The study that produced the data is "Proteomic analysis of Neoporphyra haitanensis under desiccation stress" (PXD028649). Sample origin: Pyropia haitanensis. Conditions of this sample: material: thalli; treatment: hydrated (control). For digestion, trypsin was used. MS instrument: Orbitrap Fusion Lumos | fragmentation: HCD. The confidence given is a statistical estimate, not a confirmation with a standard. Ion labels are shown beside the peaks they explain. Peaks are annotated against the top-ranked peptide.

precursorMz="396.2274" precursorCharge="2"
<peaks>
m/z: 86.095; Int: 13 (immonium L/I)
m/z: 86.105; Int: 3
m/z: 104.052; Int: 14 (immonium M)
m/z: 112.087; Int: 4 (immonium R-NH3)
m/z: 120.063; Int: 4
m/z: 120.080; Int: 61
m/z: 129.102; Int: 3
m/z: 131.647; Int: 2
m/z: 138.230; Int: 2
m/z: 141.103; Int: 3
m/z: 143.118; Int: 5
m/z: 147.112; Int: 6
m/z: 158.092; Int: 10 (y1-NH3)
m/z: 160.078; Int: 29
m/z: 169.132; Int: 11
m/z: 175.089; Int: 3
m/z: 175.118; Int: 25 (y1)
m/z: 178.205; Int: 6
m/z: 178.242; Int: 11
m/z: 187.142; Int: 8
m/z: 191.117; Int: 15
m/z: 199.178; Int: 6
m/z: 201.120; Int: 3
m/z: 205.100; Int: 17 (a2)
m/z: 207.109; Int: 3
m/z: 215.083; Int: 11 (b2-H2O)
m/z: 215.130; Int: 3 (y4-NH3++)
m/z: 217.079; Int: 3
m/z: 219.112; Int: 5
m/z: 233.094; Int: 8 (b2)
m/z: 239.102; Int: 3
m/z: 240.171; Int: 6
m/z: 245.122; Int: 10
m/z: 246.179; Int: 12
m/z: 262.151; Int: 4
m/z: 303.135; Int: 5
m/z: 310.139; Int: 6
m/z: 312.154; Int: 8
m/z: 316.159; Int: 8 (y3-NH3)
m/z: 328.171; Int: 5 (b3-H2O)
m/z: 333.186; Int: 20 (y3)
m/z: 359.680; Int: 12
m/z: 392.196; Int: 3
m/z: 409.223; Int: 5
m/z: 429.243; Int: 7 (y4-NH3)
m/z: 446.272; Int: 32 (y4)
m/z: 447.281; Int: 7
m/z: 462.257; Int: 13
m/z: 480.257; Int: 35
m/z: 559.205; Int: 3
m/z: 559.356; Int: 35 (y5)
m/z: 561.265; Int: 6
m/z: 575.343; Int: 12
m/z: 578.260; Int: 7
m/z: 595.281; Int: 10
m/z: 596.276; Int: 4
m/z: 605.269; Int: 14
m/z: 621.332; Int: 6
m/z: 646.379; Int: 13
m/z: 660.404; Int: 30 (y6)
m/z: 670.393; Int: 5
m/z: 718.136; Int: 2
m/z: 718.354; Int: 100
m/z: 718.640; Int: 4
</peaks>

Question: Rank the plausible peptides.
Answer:
1) MTLLGTR (98%)

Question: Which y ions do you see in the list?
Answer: y1, y3, y4, y5 and y6.